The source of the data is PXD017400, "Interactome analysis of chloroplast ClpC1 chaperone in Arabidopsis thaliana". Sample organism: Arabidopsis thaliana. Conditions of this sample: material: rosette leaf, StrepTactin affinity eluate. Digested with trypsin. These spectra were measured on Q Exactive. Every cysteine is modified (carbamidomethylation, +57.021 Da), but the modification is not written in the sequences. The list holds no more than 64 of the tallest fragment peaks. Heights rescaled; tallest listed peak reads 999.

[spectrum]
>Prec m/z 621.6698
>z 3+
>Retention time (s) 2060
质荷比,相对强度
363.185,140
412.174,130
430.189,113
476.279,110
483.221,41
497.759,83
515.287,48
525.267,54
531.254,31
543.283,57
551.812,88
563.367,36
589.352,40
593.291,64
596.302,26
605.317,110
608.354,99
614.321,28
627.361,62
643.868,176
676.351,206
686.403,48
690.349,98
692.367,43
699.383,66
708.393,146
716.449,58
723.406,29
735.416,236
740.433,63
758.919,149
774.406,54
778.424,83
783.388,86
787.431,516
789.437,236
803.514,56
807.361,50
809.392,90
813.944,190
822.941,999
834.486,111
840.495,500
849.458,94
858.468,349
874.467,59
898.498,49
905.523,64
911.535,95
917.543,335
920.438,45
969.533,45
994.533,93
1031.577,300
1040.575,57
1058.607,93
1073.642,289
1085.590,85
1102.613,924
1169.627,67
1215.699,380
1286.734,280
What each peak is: 363.185: y3, 476.279: y4, 605.317: y5, 676.351: y6, 789.437: y7, 917.543: y8, 1031.577: y9, 1102.613: y10, 551.812: y10++, 1215.699: y11, 608.354: y11++, 1286.734: y12, 643.868: y12++, 708.393: y13++, 758.919: y14++, 787.431: y15++, 822.941: y16++, 858.468: y17++, 1085.590: y10-NH3, 699.383: y13-H2O++, 778.424: y15-H2O++, 813.944: y16-H2O++, 849.458: y17-H2O++, 1169.627: b12-H2O
Call: FAAGTEAIANKLAELSEK
Assignment confidence: 0.99
Mods: none
Elemental formula: C82H135N21O28
Calculated monoisotopic mass: 1861.9785 Da
Precursor mass error: +4.8 ppm
Bonds covered: 15 of 17
Precursor neutral mass: 1861.988 Da